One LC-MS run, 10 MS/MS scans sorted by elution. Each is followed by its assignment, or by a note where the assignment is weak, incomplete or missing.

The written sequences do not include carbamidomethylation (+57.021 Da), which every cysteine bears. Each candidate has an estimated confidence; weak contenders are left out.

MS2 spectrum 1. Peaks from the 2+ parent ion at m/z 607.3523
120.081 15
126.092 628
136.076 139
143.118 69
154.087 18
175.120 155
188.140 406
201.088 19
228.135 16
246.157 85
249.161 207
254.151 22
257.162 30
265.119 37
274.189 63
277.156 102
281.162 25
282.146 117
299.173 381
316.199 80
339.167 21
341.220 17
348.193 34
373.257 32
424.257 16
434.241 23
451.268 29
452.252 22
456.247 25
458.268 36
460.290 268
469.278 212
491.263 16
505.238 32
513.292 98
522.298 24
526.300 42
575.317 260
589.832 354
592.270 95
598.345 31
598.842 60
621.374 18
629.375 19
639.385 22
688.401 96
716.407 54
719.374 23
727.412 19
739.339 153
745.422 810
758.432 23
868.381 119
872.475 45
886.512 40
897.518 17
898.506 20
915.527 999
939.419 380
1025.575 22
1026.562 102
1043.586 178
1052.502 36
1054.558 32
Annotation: {"126.092": "imm K(ac)-NH3", "143.118": "a1", "175.120": "y1", "228.135": "int. K(+42.01)G", "257.162": "y2-NH3", "274.189": "y2", "281.162": "b2-H2O", "282.146": "b2-NH3", "299.173": "b2", "341.220": "int. K(+42.01)GI", "373.257": "y3", "451.268": "b3-H2O", "452.252": "b3-NH3", "456.247": "int. K(+42.01)GID", "458.268": "y8^2", "460.290": "y4", "469.278": "b3", "513.292": "y9-H2O^2", "522.298": "y9^2", "526.300": "b4", "575.317": "y5", "598.345": "precursor-H2O^2", "598.842": "precursor-NH3^2", "621.374": "b5-H2O", "639.385": "b5", "688.401": "y6", "727.412": "y7-H2O", "745.422": "y7", "897.518": "y8-H2O", "898.506": "y8-NH3", "915.527": "y8", "1025.575": "y9-H2O", "1026.562": "y9-NH3", "1043.586": "y9"}
Possible sequences: {"K(+42.01)QK(+42.01)GIDSVVR": 0.90}
Mods: acetylation on K1 and acetylation on K3 | Precursor mass error: +6.1 ppm | Intensity explained: 65%

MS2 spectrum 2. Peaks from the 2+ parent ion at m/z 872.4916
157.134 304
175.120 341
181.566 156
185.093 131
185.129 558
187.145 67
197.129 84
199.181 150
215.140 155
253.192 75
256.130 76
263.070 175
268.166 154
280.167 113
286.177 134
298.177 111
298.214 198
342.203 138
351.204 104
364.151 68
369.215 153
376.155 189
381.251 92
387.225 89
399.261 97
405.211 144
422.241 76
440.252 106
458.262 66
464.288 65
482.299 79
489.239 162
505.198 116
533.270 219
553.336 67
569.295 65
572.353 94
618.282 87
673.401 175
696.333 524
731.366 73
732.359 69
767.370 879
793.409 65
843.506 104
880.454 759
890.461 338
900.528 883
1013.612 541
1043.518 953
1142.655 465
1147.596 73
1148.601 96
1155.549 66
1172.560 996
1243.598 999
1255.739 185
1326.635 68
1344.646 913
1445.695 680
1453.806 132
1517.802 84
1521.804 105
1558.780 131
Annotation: {"175.120": "y1", "199.181": "a2", "342.203": "b3", "376.155": "int. IDM(+15.99)", "489.239": "b4", "505.198": "int. DM(+15.99)LE", "572.353": "y4", "673.401": "y5", "731.366": "b6", "843.506": "y6", "900.528": "y7", "1013.612": "y8", "1142.655": "y9", "1255.739": "y10", "1453.806": "y12-CH4SO", "1517.802": "y12"}
Possible sequences: {"LIDM(+15.99)LEIGK(+42.01)TNLK(+42.01)R": 0.90}
Mods: oxidation on M4, acetylation on K9 and acetylation on K13 | Precursor mass error: +4.9 ppm | Intensity explained: 25%

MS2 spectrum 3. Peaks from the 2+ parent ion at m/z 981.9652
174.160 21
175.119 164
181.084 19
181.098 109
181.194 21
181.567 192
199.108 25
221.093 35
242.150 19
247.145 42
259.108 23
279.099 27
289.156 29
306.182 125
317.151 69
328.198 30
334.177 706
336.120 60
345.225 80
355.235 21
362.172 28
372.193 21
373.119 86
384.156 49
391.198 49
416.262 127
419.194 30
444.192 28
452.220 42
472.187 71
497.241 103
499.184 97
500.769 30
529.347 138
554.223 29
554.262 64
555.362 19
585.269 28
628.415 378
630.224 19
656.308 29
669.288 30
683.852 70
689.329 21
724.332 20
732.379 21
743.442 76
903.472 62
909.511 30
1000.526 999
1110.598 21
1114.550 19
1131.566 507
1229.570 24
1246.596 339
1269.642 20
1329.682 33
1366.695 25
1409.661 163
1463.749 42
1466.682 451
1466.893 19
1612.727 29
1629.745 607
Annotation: {"175.119": "y1", "221.093": "int. YG", "242.150": "int. AK(+42.01)", "279.099": "int. YD", "306.182": "a2", "317.151": "b2-NH3", "328.198": "y2-NH3", "334.177": "b2", "336.120": "int. GYD", "345.225": "y2", "355.235": "int. LAK(+42.01)", "373.119": "int. PCD", "384.156": "int. YGY", "391.198": "int. K(+42.01)YG", "416.262": "y3", "472.187": "int. PCDV", "497.241": "b3", "499.184": "int. YGYD", "500.769": "y8^2", "529.347": "y4", "554.262": "b4", "585.269": "int. PCDVL", "628.415": "y5", "656.308": "int. PCDVLA", "743.442": "y6", "903.472": "y7", "1000.526": "y8", "1114.550": "y9-NH3", "1131.566": "y9", "1229.570": "y10-NH3", "1246.596": "y10", "1409.661": "y11", "1466.682": "y12", "1612.727": "y13-NH3", "1629.745": "y13"}
Possible sequences: {"YK(+42.01)YGYDMPCDVLAK(+42.01)R": 0.90}
Mods: acetylation on K2 and acetylation on K14 | Precursor mass error: +7.3 ppm | Intensity explained: 85%

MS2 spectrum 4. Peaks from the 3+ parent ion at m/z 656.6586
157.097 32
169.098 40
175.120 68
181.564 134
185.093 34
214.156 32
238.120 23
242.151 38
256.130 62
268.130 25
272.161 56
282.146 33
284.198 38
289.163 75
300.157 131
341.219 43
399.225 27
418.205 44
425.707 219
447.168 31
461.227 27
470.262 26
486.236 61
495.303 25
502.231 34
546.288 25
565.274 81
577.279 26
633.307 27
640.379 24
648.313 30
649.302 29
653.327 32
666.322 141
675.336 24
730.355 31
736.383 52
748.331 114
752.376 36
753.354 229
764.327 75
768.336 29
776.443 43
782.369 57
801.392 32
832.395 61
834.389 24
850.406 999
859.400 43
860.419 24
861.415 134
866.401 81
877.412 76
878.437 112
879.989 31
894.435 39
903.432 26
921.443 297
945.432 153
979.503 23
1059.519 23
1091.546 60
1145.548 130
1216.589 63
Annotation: {"157.097": "int. PS-CO", "169.098": "int. AP", "175.120": "y1", "185.093": "int. PS", "238.120": "int. APS-H2O", "256.130": "int. APS", "272.161": "int. K(+100.02)A-CO", "289.163": "y2", "300.157": "int. K(+100.02)A", "418.205": "y3", "425.707": "y7^2", "461.227": "y8^2", "565.274": "y4", "648.313": "y5-H2O", "649.302": "y5-NH3", "666.322": "y5", "753.354": "y6", "801.392": "b6-H2O", "832.395": "y7-H2O", "850.406": "y7", "903.432": "y8-H2O", "921.443": "y8"}
Possible sequences: {"KEWFDIK(+100.02)APSTFENR": 0.80, "K(+100.02)EWFDIKAPSTFENR": 0.10}

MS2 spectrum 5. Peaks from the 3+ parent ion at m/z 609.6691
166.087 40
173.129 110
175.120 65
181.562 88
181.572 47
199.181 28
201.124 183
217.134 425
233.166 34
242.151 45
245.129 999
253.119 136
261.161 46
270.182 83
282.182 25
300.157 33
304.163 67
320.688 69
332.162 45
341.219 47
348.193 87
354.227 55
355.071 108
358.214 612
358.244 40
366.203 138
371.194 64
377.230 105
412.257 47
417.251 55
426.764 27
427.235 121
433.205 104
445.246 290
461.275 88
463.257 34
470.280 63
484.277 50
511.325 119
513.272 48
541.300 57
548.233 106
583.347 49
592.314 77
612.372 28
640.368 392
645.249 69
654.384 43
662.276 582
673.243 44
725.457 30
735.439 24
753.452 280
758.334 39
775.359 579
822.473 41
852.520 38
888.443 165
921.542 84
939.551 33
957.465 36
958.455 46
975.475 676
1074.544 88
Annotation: {"173.129": "int. SL-CO", "175.120": "y1", "201.124": "int. SL", "242.151": "int. K(+42.01)A", "270.182": "b2", "300.157": "int. K(+42.01)E", "304.163": "y2", "320.688": "b5^2", "341.219": "b3", "371.194": "int. AK(+42.01)E", "377.230": "b6^2", "412.257": "int. K(+42.01)AK(+42.01)", "426.764": "b7^2", "433.205": "y3", "461.275": "b8-H2O^2", "470.280": "b8^2", "484.277": "int. AK(+42.01)EL", "511.325": "b4", "541.300": "int. K(+42.01)AK(+42.01)E", "548.233": "y4", "612.372": "a5", "640.368": "b5", "645.249": "y5-NH3", "662.276": "y5", "725.457": "a6", "735.439": "b6-H2O", "753.452": "b6", "758.334": "y6-NH3", "775.359": "y6", "852.520": "b7", "888.443": "y7", "921.542": "b8-H2O", "939.551": "b8", "957.465": "y8-H2O", "958.455": "y8-NH3", "975.475": "y8", "1074.544": "y9"}
Possible sequences: {"VK(+42.01)AK(+42.01)ELVSLLNDEER": 0.80, "(+42.01)-VKAK(+42.01)ELVSLLNDEER": 0.05}

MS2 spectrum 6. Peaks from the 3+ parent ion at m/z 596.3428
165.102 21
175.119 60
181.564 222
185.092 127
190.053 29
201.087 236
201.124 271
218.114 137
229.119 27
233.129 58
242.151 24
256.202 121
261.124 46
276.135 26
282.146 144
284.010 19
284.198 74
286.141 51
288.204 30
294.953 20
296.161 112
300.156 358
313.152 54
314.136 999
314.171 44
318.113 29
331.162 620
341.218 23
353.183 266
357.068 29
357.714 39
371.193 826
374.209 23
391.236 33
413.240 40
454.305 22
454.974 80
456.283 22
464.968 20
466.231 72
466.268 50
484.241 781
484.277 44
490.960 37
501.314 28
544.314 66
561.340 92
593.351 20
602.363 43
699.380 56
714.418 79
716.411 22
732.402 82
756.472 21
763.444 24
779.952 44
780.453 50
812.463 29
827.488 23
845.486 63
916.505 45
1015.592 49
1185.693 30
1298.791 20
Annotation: {"175.119": "y1", "201.124": "a2", "229.119": "b2", "288.204": "y2", "501.314": "y4", "593.351": "y9^2", "602.363": "y5", "699.380": "y6-NH3", "716.411": "y6", "779.952": "y12^2", "780.453": "y12^2+i", "812.463": "y7-NH3", "827.488": "y13-H2O^2", "1185.693": "y9", "1298.791": "y10"}
Possible sequences: {"DIPYLK(+100.02)KLNTNVIR": 0.25, "DIPYLKK(+100.02)LNTNVIR": 0.15}

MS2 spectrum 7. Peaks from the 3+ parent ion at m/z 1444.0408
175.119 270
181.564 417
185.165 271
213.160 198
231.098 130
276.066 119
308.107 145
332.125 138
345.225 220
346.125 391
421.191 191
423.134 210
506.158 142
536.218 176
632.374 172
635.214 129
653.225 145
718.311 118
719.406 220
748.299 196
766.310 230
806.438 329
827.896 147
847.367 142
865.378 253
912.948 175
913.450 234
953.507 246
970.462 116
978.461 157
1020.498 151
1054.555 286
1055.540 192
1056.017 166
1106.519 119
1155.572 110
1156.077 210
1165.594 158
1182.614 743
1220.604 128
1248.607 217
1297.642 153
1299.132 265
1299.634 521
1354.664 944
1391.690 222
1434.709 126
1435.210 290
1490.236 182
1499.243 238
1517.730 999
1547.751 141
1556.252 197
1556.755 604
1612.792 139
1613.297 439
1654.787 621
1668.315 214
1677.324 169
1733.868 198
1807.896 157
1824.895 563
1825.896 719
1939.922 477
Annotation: {"175.119": "y1", "185.165": "a2", "213.160": "b2", "231.098": "int. TE", "276.066": "int. DC", "308.107": "int. CF", "345.225": "y2", "346.125": "int. TED", "421.191": "int. CFL", "423.134": "int. DCF", "506.158": "int. TEDC", "536.218": "int. DCFL", "632.374": "y5", "718.311": "b6", "719.406": "y6", "806.438": "y7", "827.896": "y14^2", "847.367": "b7-H2O", "865.378": "b7", "912.948": "y15^2", "913.450": "y15^2+i", "953.507": "y8", "970.462": "y16^2", "978.461": "b8", "1054.555": "y9", "1106.519": "b9", "1155.572": "y20^2", "1156.077": "y20^2+i", "1165.594": "y10-NH3", "1182.614": "y10", "1248.607": "y22^2", "1297.642": "y11", "1299.132": "y23^2", "1299.634": "y23^2+i", "1354.664": "y12", "1434.709": "y26^2", "1435.210": "y26^2+i", "1490.236": "y27-NH3^2", "1517.730": "y13", "1556.252": "y28^2", "1556.755": "y28^2+i", "1612.792": "y29^2", "1613.297": "y29^2+i", "1654.787": "y14", "1668.315": "y30-NH3^2", "1824.895": "y15", "1825.896": "y15+i", "1939.922": "y16"}
Possible sequences: {"IVTEDCFLQIDQSAITGESLAVDK(+42.01)HYGDQTFSSSTVK(+42.01)R": 0.90}
Mods: acetylation on K24 and acetylation on K37 | Precursor mass error: +6.0 ppm | Intensity explained: 82%

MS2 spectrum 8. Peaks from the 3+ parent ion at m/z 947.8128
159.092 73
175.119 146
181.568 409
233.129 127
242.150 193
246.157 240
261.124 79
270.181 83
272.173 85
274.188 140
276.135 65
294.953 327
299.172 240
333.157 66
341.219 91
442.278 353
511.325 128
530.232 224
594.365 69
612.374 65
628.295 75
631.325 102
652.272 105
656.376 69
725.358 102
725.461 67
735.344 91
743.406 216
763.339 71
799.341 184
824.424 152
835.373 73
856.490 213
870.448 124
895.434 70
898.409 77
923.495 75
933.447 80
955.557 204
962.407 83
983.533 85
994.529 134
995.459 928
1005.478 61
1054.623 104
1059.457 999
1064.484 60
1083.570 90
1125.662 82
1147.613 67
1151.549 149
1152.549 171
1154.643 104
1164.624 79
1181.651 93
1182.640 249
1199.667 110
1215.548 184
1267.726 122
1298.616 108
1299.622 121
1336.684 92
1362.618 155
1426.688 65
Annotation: {"175.119": "y1", "242.150": "b2", "246.157": "y2", "333.157": "int. QFG", "341.219": "b3", "511.325": "b4", "530.232": "y9^2", "594.365": "b5-H2O", "612.374": "b5", "652.272": "y6", "725.461": "b6", "735.344": "y7-CH4SO", "799.341": "y7", "898.409": "y8-CH4SO", "962.407": "y8", "995.459": "y9-CH4SO", "1059.457": "y9", "1151.549": "y11-CH4SO", "1152.549": "y11-CH4SO+i", "1164.624": "b10-NH3", "1181.651": "b10", "1215.548": "y11", "1298.616": "y12-CH4SO", "1299.622": "y12-CH4SO+i", "1362.618": "y12"}
Possible sequences: {"LQVK(+42.01)TLENNVK(+42.01)QFGVPYFGM(+15.99)SDAR": 0.90}
Mods: acetylation on K4, acetylation on K11 and oxidation on M20 | Precursor mass error: -0.1 ppm | Intensity explained: 49%

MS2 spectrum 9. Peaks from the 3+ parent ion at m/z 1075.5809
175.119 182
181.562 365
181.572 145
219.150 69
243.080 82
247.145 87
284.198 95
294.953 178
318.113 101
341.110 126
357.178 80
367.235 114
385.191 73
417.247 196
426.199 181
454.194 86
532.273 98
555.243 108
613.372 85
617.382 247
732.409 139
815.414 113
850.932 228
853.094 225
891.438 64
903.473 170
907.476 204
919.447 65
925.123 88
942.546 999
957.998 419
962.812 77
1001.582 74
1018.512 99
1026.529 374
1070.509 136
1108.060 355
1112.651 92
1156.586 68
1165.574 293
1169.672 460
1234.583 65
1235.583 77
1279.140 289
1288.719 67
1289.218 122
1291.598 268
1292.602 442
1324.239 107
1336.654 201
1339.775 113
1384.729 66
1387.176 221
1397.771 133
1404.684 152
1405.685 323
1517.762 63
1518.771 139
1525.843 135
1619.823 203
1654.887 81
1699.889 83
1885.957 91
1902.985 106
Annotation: {"175.119": "y1", "243.080": "b2-H2O", "318.113": "b3", "357.178": "int. GEK(+42.01)", "367.235": "int. PVK(+42.01)", "617.382": "y5", "732.409": "y6", "942.546": "y8", "1018.512": "b9", "1112.651": "y9", "1169.672": "y10", "1288.719": "y22^2", "1289.218": "y22^2+i", "1324.239": "y23^2", "1339.775": "y11", "1397.771": "y24^2", "1525.843": "y13", "1654.887": "y14", "1699.889": "b15", "1885.957": "b17"}
Possible sequences: {"EMGLFANVRPVK(+42.01)SVEGEK(+42.01)GK(+42.01)PIDMVIVR": 0.85}
Mods: acetylation on K12, acetylation on K18 and acetylation on K20 | Precursor mass error: +3.5 ppm | Intensity explained: 32%

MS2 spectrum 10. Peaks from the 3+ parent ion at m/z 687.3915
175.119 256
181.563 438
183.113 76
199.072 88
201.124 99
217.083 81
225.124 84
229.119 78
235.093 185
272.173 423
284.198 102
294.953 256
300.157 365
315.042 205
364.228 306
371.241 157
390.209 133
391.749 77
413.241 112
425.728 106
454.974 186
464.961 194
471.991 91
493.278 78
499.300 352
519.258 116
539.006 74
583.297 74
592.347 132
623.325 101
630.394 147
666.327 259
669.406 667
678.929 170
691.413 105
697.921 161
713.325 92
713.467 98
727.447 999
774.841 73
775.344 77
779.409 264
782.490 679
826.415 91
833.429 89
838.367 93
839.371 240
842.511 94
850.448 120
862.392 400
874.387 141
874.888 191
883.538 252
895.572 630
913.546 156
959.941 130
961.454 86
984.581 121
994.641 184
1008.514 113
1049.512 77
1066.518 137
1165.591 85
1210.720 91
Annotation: {"175.119": "y1", "199.072": "int. SE-H2O", "201.124": "int. EV-CO", "217.083": "int. SE", "229.119": "int. EV", "272.173": "y2", "284.198": "int. IK(+42.01)", "371.241": "y3", "390.209": "b6^2", "391.749": "y6^2", "425.728": "b7^2", "499.300": "y4", "519.258": "b4", "583.297": "b10^2", "666.327": "b5", "669.406": "y5", "697.921": "y12^2", "779.409": "b6", "782.490": "y6", "833.429": "b7-NH3", "850.448": "b7", "895.572": "y7", "994.641": "y8", "1066.518": "b9", "1165.591": "b10", "1210.720": "y10"}
Possible sequences: {"K(+42.01)YNAFIASEVLIK(+42.01)QVPR": 0.80}

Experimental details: In terms of species, the sample is from Saccharomyces cerevisiae. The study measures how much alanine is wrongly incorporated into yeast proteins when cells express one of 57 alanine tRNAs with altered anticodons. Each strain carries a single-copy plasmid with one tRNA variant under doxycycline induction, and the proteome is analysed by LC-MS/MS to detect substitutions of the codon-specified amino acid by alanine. Conditions of this sample: material: cells; medium: medium lacking leucine and uracil. The proteins had been digested by trypsin. Recorded with HCD fragmentation (instrument: Orbitrap Eclipse).